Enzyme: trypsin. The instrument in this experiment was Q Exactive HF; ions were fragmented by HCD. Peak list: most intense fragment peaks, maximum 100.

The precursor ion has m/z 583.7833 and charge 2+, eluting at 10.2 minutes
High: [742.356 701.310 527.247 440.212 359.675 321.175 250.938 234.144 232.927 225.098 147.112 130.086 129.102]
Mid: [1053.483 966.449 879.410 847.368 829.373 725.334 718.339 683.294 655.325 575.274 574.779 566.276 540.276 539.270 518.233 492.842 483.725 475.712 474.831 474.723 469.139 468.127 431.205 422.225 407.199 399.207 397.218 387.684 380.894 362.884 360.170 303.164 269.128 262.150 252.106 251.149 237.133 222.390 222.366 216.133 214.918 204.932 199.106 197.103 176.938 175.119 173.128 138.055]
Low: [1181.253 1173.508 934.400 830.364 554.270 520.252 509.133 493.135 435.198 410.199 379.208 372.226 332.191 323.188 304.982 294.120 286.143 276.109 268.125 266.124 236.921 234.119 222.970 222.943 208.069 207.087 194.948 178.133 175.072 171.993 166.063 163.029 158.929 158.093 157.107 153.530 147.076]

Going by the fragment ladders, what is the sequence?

The neutral mass is 1165.552 Da for the 2+ precursor at m/z 583.7833.

Start at 19.018 (water plus a proton) and follow the y series from the C-terminus:
y1 175.119: +156.101 = R
y2 262.150: +87.031 = S
y3 399.207: +137.057 = H
y5 655.325: +256.118 = possibly Q + Q
y6 742.356: +87.031 = S
y7 879.410: +137.054 = H
y8 966.449: +87.039 = S
y9 1053.483: +87.034 = S
Whole peptide (MH+) minus the last y ion: 113.08 = L/I

What the steps support is LSSHS(256.118 Da)HSR; they leave the rest open. Mass does not tell L from I, so L stands for either.

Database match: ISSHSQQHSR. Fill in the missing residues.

256.118: QQ, 256.117 by calculation
Whole peptide: calculated 1165.559 Da, measured 1165.552.

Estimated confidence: 0.99
Fragment assignments: 157.11 -> y(1)-H2O; 158.09 -> y(1)-NH3; 173.13 -> a(2); 175.12 -> y(1); 262.15 -> y(2); 399.21 -> y(3); 407.20 -> b(4)-H2O; 431.21 -> y(7)-H2O(2+); 440.21 -> y(7)(2+); 474.72 -> y(8)-H2O(2+); 483.73 -> y(8)(2+); 518.23 -> y(9)-H2O(2+); 527.25 -> y(9)(2+); 574.78 -> precursor-H2O(2+); 575.27 -> precursor-NH3(2+); 655.33 -> y(5); 725.33 -> y(6)-NH3; 742.36 -> y(6); 879.41 -> y(7); 966.45 -> y(8); 1053.48 -> y(9)